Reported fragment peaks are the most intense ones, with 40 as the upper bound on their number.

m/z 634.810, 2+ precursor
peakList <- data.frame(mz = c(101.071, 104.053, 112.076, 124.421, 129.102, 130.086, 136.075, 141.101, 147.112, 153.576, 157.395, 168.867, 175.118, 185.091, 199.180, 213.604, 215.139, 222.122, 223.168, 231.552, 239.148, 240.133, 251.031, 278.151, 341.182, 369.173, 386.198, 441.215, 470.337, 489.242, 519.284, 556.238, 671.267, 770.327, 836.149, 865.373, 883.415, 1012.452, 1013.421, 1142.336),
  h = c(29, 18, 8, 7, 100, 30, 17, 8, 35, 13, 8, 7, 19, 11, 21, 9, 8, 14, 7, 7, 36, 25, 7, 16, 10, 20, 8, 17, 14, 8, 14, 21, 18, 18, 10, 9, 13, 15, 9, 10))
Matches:
1) QKELVDDYMK: 0.99
PTMs: none
Chemical formula: C55H89N13O19S
Calculated mass: 1267.6118 Da
Cleavages seen: 8 of 9
Protein match: Putative Periplasmic chaperone Skp (NITMOv2_1689, A0A0K2GB62)
Location: 121-130
Protein's organism: Nitrospira moscoviensis
Ion assignments: 101.071 a1, 104.053 imm(M), 129.102 y1-H2O, 130.086 y1-NH3, 136.075 imm(Y), 147.112 y1, 239.148 b2-H2O, 240.133 b2-NH3, 278.151 y2, 369.173 b3-NH3, 386.198 b3, 441.215 y3, 556.238 y4, 671.267 y5, 770.327 y6, 883.415 y7, 1012.452 y8

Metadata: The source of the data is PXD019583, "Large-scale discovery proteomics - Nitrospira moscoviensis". Sample organism: Nitrospira moscoviensis. Recorded for this sample: run type: fraction series; strain: M-1; genome: NZ_CP011801.1; material: cells; medium: NOB mineral salts medium with nitrite; setting: membrane bioreactor, steady state; extract: soluble protein fraction, high pH reversed-phase fractionated; fraction: high pH fraction 2. Digestion enzyme: trypsin. Note that the instrument was Q Exactive.